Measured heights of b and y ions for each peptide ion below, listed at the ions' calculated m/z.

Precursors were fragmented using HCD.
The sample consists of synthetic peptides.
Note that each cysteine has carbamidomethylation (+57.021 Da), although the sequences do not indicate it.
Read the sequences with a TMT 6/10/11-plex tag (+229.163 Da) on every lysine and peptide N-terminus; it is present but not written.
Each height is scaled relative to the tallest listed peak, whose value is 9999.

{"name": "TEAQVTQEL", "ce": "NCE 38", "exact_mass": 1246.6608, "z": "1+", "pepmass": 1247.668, "peakList": {"331.218": [2099, "b1"], "460.260": [5297, "b2"], "531.298": [5297, "b3"], "659.356": [9999, "b4"], "758.425": [3000, "b5"], "859.472": [900, "b6"], "987.531": [700, "b7"], "1116.573": [400, "b8"]}}

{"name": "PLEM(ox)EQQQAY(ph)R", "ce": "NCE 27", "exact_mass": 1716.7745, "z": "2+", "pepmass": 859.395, "peakList": {"175.119": [7699, "y1"], "418.149": [3100, "y2"], "440.307": [7699, "b2"], "489.186": [3300, "y3"], "569.350": [9999, "b3"], "617.244": [1500, "y4"], "716.385": [2199, "b4"], "745.303": [2300, "y5"], "845.428": [5898, "b5"], "873.361": [2400, "y6"], "973.486": [3701, "b6"], "1002.404": [1800, "y7"], "1101.545": [4299, "b7"], "1149.439": [3300, "y8"], "1229.603": [2300, "b8"], "1278.482": [2099, "y9"], "1300.641": [1800, "b9"]}}

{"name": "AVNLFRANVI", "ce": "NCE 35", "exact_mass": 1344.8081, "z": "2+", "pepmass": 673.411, "peakList": {"231.170": [5898, "y2"], "301.207": [9501, "b1"], "400.276": [6000, "b2"], "465.790": [5400, "b6²⁺"], "501.308": [900, "b7²⁺"], "514.319": [5800, "b3"], "558.330": [5400, "b8²⁺"], "572.352": [700, "y5"], "627.403": [9999, "b4"], "719.420": [1400, "y6"], "774.471": [3501, "b5"], "832.504": [1000, "y7"], "946.547": [2800, "y8"], "1045.615": [3000, "y9"]}}

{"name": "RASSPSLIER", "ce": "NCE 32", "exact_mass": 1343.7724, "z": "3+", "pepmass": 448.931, "peakList": {"175.119": [9999, "y1"], "193.639": [500, "b1²⁺"], "229.158": [200, "b2²⁺"], "272.674": [600, "b3²⁺"], "304.162": [700, "y2"], "316.190": [1700, "b4²⁺"], "357.711": [2199, "y6²⁺"], "364.716": [200, "b5²⁺"], "401.227": [200, "y7²⁺"], "408.232": [2199, "b6²⁺"], "417.246": [2800, "y3"], "464.774": [5898, "b7²⁺"], "521.316": [3200, "b8²⁺"], "530.330": [1899, "y4"], "585.838": [5097, "b9²⁺"], "617.362": [3200, "y5"], "631.372": [600, "b4"], "714.414": [3999, "y6"], "801.446": [600, "y7"], "815.457": [1000, "b6"], "888.479": [300, "y8"], "928.541": [1800, "b7"], "959.516": [300, "y9"]}}

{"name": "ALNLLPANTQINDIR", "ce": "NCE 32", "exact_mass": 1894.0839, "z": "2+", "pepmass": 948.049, "peakList": {"175.119": [1500, "y1"], "288.203": [7001, "y2"], "301.207": [2500, "b1"], "403.230": [100, "y3"], "414.291": [1999, "b2"], "517.273": [300, "y4"], "528.334": [3300, "b3"], "630.357": [200, "y5"], "641.418": [5400, "b4"], "754.502": [8500, "b5"], "758.416": [300, "y6"], "859.463": [300, "y7"], "922.592": [400, "b7"], "973.506": [300, "y8"], "1036.635": [300, "b8"], "1044.543": [300, "y9"], "1137.683": [200, "b9"], "1141.596": [9999, "y10"], "1254.680": [2099, "y11"], "1265.741": [300, "b10"], "1367.764": [900, "y12"], "1378.826": [300, "b11"], "1481.807": [1700, "y13"], "1594.891": [1000, "y14"], "1607.895": [1700, "b13"]}}

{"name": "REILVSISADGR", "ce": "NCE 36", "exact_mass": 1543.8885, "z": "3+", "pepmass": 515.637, "peakList": {"175.119": [2500, "y1"], "193.639": [278, "b1²⁺"], "232.140": [9999, "y2"], "258.161": [1389, "b2²⁺"], "314.703": [1111, "b3²⁺"], "347.167": [417, "y3"], "371.245": [2221, "b4²⁺"], "386.271": [278, "b1"], "418.204": [695, "y4"], "420.779": [2221, "b5²⁺"], "464.295": [3332, "b6²⁺"], "505.237": [4306, "y5"], "515.314": [9164, "b2"], "520.837": [1250, "b7²⁺"], "564.353": [1528, "b8²⁺"], "599.871": [417, "b9²⁺"], "618.321": [1250, "y6"], "628.398": [555, "b3"], "657.385": [6249, "b10²⁺"], "685.896": [695, "b11²⁺"], "705.353": [4443, "y7"], "741.482": [1389, "b4"], "804.421": [1666, "y8"], "840.550": [555, "b5"], "917.505": [417, "y9"], "927.582": [1111, "b6"], "1030.589": [278, "y10"], "1040.667": [278, "b7"], "1159.632": [139, "y11"]}}

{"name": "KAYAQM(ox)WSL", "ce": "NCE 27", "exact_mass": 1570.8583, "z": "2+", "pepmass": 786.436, "peakList": {"219.134": [400, "y2"], "405.213": [800, "y3"], "446.786": [400, "b4²⁺"], "510.816": [2099, "b5²⁺"], "552.249": [500, "y4"], "584.333": [8998, "b6²⁺"], "587.428": [900, "b1"], "658.465": [500, "b2"], "677.373": [9398, "b7²⁺"], "680.307": [100, "y5"], "720.889": [9999, "b8²⁺"], "751.344": [100, "y6"], "821.529": [700, "b3"], "892.566": [700, "b4"], "1020.624": [1000, "b5"], "1167.660": [700, "b6"], "1353.739": [200, "b7"]}}

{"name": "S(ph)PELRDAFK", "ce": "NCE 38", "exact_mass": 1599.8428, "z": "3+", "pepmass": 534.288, "peakList": {"262.176": [200, "y2²⁺"], "376.276": [2300, "y1"], "397.169": [2800, "b1"], "433.258": [800, "y5²⁺"], "446.728": [400, "b5²⁺"], "489.800": [9999, "y6²⁺"], "504.242": [600, "b6²⁺"], "523.344": [1800, "y2"], "539.760": [100, "b7²⁺"], "554.322": [300, "y7²⁺"], "594.381": [1500, "y3"], "602.848": [6298, "y8²⁺"], "623.264": [1500, "b3"], "709.408": [1400, "y4"], "736.348": [300, "b4"]}}

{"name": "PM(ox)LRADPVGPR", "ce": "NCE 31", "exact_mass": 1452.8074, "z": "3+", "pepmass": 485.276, "peakList": {"175.119": [200, "y1"], "263.161": [200, "y5²⁺"], "329.193": [200, "y3"], "372.225": [200, "b4²⁺"], "465.257": [9999, "b6²⁺"], "474.258": [200, "b2"], "490.785": [100, "y9²⁺"], "525.314": [7499, "y5"], "563.318": [300, "b8²⁺"], "591.829": [400, "b9²⁺"], "640.341": [200, "y6"], "711.378": [100, "y7"]}}

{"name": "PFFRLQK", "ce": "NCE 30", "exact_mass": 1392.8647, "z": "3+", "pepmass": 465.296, "peakList": {"252.671": [800, "y2²⁺"], "309.213": [600, "y3²⁺"], "376.276": [9999, "y1"], "387.263": [600, "y4²⁺"], "389.234": [5400, "b4²⁺"], "445.776": [600, "b5²⁺"], "460.798": [1600, "y5²⁺"], "474.291": [9799, "b2"], "504.334": [8500, "y2"], "509.805": [2600, "b6²⁺"], "534.332": [1999, "y6²⁺"], "617.418": [7099, "y3"], "621.360": [5497, "b3"], "773.519": [1300, "y4"]}}